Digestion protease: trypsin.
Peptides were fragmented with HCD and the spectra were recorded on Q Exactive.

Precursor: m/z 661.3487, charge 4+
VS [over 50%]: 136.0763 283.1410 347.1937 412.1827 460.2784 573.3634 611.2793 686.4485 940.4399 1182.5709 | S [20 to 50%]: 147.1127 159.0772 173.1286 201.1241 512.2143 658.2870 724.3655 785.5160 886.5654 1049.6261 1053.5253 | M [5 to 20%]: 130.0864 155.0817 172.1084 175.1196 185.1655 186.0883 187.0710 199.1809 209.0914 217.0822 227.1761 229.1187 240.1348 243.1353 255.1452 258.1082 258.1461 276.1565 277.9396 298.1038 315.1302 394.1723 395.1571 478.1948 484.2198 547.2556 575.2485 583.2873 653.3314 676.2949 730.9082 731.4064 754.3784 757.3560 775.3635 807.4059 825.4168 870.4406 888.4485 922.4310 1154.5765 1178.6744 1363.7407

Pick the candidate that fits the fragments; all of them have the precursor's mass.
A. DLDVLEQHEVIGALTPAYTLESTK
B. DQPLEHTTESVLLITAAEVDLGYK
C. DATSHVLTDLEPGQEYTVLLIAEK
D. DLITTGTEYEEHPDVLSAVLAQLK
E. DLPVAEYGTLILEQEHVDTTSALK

C - DATSHVLTDLEPGQEYTVLLIAEK. Number of matched b and y ions: 3 for A, 2 for B, 20 for C, 2 for D and 2 for E.

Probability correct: 0.99
Marked peaks: 940.4399 is b9, 573.3634 is y5, 686.4485 is y6, 136.0763 is Imm-Y, 412.1827 is int. EPGQ, 283.1410 is int. PGQ, 347.1937 is y3, 611.2793 is b6, 460.2784 is y4, 1182.5709 is b11, 724.3655 is b7, 785.5160 is y7, 1053.5253 is b10, 886.5654 is y8, 159.0772 is a2, 147.1127 is y1, 201.1241 is int. TV, 512.2143 is b5, 1049.6261 is y9, 173.1286 is int. TV-CO, 825.4168 is b8, 276.1565 is y2, 575.2485 is int. PGQEY, 731.4064 is y13^2 iso1, 199.1809 is int. LL-CO, 258.1461 is y2-H2O, 1178.6744 is y10, 243.1353 is int. LE, 676.2949 is int. PGQEYT, 130.0864 is y1-NH3, 730.9082 is y13^2, 187.0710 is b2, 155.0817 is int. PG, 217.0822 is int. TD, 922.4310 is b9-H2O, 583.2873 is a6, 807.4059 is b8-H2O, 484.2198 is a5, 229.1187 is int. DL, 227.1761 is int. LL, 186.0883 is int. GQ, 315.1302 is int. GQE, 1363.7407 is y12, 478.1948 is int. GQEY, 258.1082 is int. QE, 1154.5765 is a11